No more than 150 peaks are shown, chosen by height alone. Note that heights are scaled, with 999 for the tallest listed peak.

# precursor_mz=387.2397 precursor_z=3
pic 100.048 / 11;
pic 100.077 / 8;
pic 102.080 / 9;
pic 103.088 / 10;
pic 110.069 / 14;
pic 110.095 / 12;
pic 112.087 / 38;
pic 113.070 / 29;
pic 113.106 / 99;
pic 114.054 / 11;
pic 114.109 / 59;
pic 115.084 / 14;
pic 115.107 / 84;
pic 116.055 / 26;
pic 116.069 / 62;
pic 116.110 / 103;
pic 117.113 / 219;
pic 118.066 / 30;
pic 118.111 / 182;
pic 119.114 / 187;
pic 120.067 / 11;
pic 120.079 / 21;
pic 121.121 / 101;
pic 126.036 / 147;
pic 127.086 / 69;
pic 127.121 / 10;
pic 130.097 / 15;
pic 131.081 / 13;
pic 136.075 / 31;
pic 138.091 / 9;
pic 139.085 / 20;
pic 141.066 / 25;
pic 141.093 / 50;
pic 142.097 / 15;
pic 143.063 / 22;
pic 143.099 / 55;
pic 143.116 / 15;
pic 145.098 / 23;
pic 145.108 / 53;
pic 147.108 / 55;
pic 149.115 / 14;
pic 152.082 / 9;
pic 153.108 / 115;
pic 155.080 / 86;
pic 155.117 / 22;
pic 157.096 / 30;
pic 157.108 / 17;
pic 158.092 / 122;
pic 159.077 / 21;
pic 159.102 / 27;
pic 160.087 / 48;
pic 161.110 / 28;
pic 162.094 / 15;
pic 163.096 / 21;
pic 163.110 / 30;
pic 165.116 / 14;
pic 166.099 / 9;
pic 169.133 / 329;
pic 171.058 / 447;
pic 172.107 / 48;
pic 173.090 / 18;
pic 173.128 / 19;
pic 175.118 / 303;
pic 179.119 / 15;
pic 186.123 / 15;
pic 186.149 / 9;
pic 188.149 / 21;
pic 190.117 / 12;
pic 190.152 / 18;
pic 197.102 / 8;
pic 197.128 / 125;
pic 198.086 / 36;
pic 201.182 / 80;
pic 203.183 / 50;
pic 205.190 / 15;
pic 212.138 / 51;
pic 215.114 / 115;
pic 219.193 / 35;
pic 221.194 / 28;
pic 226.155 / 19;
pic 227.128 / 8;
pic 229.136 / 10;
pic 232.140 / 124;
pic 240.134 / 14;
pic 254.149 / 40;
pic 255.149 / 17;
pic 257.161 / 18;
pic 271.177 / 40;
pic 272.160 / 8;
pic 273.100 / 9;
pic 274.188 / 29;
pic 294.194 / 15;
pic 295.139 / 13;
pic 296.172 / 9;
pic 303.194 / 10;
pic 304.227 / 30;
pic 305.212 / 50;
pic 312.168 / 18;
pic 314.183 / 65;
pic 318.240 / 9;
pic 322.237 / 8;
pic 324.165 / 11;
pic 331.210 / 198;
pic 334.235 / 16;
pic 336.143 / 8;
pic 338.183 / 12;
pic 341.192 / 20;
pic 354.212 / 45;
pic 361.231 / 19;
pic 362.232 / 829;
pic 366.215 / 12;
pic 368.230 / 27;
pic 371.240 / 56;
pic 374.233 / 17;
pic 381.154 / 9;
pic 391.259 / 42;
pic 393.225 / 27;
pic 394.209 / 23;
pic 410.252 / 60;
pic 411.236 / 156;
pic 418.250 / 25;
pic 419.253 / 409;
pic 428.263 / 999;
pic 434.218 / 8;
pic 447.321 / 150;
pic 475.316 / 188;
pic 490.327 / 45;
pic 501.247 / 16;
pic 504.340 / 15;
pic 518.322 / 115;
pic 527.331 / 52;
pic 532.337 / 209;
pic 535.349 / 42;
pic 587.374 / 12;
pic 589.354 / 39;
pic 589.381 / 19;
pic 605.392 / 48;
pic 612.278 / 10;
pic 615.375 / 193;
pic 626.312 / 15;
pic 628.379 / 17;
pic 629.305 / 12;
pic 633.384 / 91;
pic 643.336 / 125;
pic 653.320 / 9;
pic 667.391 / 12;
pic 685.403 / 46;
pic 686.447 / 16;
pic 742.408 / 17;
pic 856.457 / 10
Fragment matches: 175.12 [y1], 274.19 [y2], 371.24 [y3], 186.12 [y3^2+], 428.26 [y4], 527.33 [y5], 685.40 [y7], 229.14 [y7^3+], 742.41 [y8], 475.32 [b2], 633.38 [b4], 157.11 [y1-H2O], 158.09 [y1-NH3], 257.16 [y2-NH3], 354.21 [y3-NH3], 410.25 [y4-H2O], 411.24 [y4-NH3], 667.39 [y7-H2O], 615.38 [b4-H2O], 447.32 [a2], 605.39 [a4], 254.15 [int. VGP], 112.09 [immonium R-NH3], 305.21 [cleaved tag], 113.11 [reporter ion], 114.11 [reporter ion], 115.11 [reporter ion], 116.11 [reporter ion], 117.11 [reporter ion], 118.11 [reporter ion], 119.11 [reporter ion], 121.12 [reporter ion]
Best candidate: (itraq8)-IGASVGPVR
Certainty: 99%
Elemental formula: C44[13C]7H90N15[15N]O14 | Intensity explained: 40% | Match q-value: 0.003 | Neutral mass: 1158.697 Da

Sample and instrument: Sample species: Mus musculus. Sample conditions: material: cultured fibroblast cells; time: 24 h treatment; medium: DMEM with 10% fetal bovine serum; mixed in run: normal NIH-3T3 and Ras-transformed NIH-3T3 cells treated with vehicle (DMSO), geldanamycin, PU-H71 or pochoxime A. The proteins underwent trypsin digestion. The instrument was TripleTOF 5600.